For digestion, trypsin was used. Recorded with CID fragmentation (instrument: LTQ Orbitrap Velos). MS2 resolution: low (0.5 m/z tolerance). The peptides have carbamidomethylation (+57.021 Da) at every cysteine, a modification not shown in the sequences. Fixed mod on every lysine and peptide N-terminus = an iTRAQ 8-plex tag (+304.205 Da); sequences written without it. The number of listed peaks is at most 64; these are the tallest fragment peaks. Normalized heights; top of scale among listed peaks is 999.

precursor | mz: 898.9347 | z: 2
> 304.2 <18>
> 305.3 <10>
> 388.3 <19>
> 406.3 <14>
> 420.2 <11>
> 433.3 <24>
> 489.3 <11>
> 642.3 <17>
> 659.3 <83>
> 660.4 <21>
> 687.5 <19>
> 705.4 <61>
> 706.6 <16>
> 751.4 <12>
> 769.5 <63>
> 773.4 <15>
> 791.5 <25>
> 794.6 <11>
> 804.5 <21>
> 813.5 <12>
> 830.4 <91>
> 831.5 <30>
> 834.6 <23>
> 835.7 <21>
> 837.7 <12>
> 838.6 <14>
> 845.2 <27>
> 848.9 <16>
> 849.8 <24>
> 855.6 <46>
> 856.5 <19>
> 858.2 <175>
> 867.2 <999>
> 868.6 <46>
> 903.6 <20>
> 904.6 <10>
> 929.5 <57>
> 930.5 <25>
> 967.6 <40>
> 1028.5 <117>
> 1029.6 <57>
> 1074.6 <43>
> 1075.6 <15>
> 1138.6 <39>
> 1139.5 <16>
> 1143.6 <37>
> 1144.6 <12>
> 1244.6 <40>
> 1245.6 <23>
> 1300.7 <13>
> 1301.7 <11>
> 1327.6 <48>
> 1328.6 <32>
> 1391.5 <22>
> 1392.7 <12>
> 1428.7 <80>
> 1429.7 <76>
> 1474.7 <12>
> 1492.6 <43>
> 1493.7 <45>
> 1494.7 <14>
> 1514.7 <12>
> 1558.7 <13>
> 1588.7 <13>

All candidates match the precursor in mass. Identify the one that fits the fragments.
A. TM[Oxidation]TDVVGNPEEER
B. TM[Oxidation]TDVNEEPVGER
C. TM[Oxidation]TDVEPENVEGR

A fits best. Counting the matched b and y ions gives 16 for A, 10 for B and 8 for C.

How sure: firm
Ion assignments: 304.2 -> y2; 433.3 -> y3; 659.3 -> y5; 660.4 -> y5 13C; 769.5 -> b4; 830.4 -> y7; 831.5 -> y7 13C; 868.6 -> b5; 929.5 -> y8; 930.5 -> y8 13C; 967.6 -> b6; 1028.5 -> y9; 1029.6 -> y9 13C; 1138.6 -> b8; 1139.5 -> b8 13C; 1143.6 -> y10; 1144.6 -> y10 13C; 1244.6 -> y11; 1245.6 -> y11 13C; 1493.7 -> b11; 1494.7 -> b11 13C